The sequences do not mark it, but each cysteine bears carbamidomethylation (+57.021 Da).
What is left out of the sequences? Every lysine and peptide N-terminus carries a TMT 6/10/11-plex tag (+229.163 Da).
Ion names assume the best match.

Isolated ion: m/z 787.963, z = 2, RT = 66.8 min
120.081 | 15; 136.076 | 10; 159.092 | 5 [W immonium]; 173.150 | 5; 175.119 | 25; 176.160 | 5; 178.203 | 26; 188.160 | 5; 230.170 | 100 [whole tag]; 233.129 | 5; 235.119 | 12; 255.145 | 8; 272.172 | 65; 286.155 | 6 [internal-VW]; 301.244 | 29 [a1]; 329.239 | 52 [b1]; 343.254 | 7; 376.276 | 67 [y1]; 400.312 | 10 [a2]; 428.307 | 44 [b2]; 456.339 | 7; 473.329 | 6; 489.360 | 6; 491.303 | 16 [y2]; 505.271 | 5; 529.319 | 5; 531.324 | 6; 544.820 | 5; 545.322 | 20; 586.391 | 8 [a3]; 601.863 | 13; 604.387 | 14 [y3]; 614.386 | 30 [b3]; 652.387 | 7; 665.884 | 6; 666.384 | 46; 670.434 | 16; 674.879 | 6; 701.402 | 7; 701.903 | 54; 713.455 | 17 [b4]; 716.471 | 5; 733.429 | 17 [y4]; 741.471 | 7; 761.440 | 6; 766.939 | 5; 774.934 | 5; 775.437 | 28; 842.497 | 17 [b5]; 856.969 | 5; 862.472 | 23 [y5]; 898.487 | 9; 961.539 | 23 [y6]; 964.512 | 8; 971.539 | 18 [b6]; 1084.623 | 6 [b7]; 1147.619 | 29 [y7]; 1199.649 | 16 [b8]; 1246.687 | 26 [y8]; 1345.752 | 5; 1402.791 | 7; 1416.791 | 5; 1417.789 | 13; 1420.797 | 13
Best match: VVWVEEIDK [0.50]; else VVWVEELDK [0.50]
Leucine and isoleucine cannot be told apart here.
Neutral mass: 1573.911 Da

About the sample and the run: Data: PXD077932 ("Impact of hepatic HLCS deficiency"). Sample: Mus musculus. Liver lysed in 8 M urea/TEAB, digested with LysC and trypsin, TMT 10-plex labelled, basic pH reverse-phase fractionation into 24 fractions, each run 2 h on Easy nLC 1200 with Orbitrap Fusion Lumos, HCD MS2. Sample details: run type: fraction series; material: liver; genotype: Hlcs floxed; time: 24 h fasted; tmt mix: eGFP-injected control and iCre-injected Hlcs liver knockout; fraction: 6. Proteolytic enzyme: trypsin. The instrument in this experiment was Orbitrap Fusion Lumos; ions were fragmented by HCD.